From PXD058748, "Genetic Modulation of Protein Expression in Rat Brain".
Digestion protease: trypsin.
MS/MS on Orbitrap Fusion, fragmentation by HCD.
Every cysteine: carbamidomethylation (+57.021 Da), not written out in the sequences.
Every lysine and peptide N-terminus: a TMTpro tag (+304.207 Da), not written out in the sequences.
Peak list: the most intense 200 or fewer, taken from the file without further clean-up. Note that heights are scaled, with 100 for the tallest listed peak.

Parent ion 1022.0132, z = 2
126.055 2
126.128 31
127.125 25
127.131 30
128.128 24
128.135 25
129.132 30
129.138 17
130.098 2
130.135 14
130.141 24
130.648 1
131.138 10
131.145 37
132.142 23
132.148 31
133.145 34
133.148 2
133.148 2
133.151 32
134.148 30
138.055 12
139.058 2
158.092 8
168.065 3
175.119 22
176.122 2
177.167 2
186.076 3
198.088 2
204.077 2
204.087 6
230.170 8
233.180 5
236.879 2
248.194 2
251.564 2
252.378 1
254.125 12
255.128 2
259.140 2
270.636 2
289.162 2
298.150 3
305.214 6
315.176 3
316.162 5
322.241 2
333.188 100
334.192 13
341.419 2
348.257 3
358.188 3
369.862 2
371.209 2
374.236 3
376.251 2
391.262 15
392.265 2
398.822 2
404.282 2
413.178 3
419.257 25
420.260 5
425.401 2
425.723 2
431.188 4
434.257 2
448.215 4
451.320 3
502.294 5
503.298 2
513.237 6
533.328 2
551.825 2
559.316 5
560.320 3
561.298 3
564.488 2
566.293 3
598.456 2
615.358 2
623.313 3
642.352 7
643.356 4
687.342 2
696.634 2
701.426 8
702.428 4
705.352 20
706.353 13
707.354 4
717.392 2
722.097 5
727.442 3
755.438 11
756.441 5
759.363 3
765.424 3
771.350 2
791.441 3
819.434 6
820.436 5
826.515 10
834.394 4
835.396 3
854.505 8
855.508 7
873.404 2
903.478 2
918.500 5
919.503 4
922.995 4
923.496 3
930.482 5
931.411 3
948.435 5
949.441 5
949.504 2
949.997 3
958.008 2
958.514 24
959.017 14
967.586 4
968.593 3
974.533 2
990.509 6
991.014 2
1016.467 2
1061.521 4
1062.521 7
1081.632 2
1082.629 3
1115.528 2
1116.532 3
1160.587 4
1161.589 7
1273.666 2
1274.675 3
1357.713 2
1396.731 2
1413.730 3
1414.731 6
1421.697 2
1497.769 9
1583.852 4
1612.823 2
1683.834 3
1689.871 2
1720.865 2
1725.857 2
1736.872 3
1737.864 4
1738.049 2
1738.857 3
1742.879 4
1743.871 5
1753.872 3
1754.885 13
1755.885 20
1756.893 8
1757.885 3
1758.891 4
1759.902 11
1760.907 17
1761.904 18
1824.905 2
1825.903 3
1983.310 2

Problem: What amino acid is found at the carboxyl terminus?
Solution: R, arginine.

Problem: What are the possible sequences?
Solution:
1) NM[Oxidation]GM[Oxidation]IVINEGSLDGTR: 99%

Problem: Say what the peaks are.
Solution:
reporter: 126.128
reporter: 127.125
reporter: 127.131
reporter: 128.128
reporter: 128.135
reporter: 129.132
reporter: 129.138
reporter: 130.135
reporter: 130.141
reporter: 131.138
reporter: 131.145
reporter: 132.142
reporter: 132.148
reporter: 133.145
reporter: 133.148
reporter: 133.148
reporter: 133.151
reporter: 134.148
y1-NH3: 158.092
y1: 175.119
y1 isotope: 176.122
y2-NH3: 259.140
tag ion: 305.214
y3-H2O: 315.176
y3-NH3: 316.162
y3: 333.188
y3 isotope: 334.192
a1: 391.262
a1 isotope: 392.265
b1: 419.257
b1 isotope: 420.260
y4-NH3: 431.188
y4: 448.215
b2-CH4SO: 502.294
b2-CH4SO isotope: 503.298
b3-CH4SO: 559.316
b3-CH4SO isotope: 560.320
y5: 561.298
b2: 566.293
b3: 623.313
y7-H2O: 687.342
y7: 705.352
b4-CH4SO: 706.353
b4-CH4SO isotope: 707.354
b5-CH4SO: 819.434
b5-CH4SO isotope: 820.436
y8: 834.394
y8 isotope: 835.396
b6-CH4SO: 918.500
b6-CH4SO isotope: 919.503
y9-NH3: 931.411
y9: 948.435
y9 isotope: 949.441
y10: 1061.521
y11: 1160.587
y12: 1273.666
b9-CH4SO: 1274.675
y14-CH4SO: 1413.730

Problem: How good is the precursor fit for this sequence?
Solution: Calculated m/z 1022.0121 implies an error of +1.0 ppm.

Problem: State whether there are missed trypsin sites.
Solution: Zero missed sites.

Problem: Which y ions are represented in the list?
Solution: y1, y3, y4, y5, y7, y8, y9, y10, y11 and y12.